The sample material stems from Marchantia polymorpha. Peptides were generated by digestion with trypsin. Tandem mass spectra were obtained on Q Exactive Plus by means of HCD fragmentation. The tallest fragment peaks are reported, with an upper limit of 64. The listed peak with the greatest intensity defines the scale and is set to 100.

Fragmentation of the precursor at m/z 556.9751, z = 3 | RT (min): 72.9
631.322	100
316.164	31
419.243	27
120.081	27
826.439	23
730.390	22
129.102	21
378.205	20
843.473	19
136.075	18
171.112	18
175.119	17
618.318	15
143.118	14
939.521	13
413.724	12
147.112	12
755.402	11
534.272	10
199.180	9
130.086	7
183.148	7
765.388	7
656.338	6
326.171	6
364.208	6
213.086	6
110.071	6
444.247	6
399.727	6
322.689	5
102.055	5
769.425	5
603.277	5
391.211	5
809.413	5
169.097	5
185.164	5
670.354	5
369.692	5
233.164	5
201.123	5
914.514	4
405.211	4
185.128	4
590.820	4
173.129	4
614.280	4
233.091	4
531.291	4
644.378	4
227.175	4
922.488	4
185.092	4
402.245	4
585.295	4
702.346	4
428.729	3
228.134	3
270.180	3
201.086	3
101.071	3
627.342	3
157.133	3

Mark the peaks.
101.071  immonium Q
143.118  a2
157.133  internal AL-CO
171.112  b2
175.119  y1
185.092  internal PD-CO
185.128  internal AL
213.086  internal PD
270.180  b3
316.164  y5^2+
326.171  internal PDL
369.692  b7-NH3^2+
378.205  b7^2+
405.211  b8-NH3^2+
413.724  b8^2+
419.243  y3
534.272  y4
627.342  b6
631.322  y5
730.390  y6
755.402  b7
809.413  b8-NH3
826.439  b8
843.473  y7
914.514  y8
922.488  b9-NH3
939.521  b9

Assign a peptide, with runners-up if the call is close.
VAVKDNQALVPDLMR
Match probability: 99%

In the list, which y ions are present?
y1, y3, y4, y5, y6, y7 and y8.

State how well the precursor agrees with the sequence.
The mass error is +0.4 ppm, as the calculated m/z is 556.9749.